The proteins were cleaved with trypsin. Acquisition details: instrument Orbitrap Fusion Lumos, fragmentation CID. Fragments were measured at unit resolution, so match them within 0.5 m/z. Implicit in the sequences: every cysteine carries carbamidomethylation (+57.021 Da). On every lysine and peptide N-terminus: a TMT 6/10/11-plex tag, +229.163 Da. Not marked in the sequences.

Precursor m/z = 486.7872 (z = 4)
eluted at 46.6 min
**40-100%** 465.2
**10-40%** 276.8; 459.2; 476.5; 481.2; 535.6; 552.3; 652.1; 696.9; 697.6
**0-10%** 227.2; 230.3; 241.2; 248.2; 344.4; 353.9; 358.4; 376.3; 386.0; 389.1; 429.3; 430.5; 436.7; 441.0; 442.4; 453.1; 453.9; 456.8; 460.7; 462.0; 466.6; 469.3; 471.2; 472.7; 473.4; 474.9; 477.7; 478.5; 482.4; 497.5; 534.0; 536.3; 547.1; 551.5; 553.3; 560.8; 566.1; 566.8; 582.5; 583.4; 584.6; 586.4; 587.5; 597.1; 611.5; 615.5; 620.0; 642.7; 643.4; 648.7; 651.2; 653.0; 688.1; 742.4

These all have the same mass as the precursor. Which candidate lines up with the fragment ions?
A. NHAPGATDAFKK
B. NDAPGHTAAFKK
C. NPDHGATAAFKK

Option A, NHAPGATDAFKK.

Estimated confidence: very strong, 99%
Identified fragments: b3++ (276.8), y1 (376.3), y9+++ (465.2), y4++ (476.5), b2 (481.2), y5++ (534.0), b3 (552.3), b3 isotope (553.3), y6++ (584.6), y9++ (696.9)